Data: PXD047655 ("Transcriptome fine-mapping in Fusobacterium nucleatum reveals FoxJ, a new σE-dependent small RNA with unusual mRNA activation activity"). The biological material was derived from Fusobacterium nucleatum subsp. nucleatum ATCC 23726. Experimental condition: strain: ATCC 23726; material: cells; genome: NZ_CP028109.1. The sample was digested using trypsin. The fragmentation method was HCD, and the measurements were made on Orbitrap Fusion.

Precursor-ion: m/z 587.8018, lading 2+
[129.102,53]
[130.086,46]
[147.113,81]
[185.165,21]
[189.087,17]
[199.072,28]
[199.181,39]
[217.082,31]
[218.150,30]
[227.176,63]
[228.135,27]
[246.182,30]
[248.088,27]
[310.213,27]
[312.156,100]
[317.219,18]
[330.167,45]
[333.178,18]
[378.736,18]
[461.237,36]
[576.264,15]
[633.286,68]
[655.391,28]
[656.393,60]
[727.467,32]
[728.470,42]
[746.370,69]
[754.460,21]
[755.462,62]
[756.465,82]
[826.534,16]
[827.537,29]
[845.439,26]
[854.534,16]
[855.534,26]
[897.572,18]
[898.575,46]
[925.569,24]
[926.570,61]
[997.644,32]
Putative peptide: DTLVIGN[Deamidated]GADAK
How sure: 99%
Molecular formula: C49H83N13O20; Theoretical neutral mass: 1173.5877 Da; Error: +1.1 ppm; Matched intensity: 43%; Backbone bonds with an ion: 9 of 11; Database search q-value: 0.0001; Protein match: ABC transporter, substrate-binding protein, family 5 (oppA3, D5RBV3); Protein's organism: Fusobacterium nucleatum; Measured neutral mass: 1173.589 Da; Residues the ladder does not order: D1-T2, G8-A9
Explained peaks: 147.113 -> y(1), 218.150 -> y(2), 333.178 -> y(3), 461.237 -> y(5), 576.264 -> y(6), 633.286 -> y(7), 746.370 -> y(8), 845.439 -> y(9), 217.082 -> b(2), 330.167 -> b(3), 129.102 -> y(1)-H2O, 130.086 -> y(1)-NH3, 199.072 -> b(2)-H2O, 312.156 -> b(3)-H2O, 189.087 -> a(2)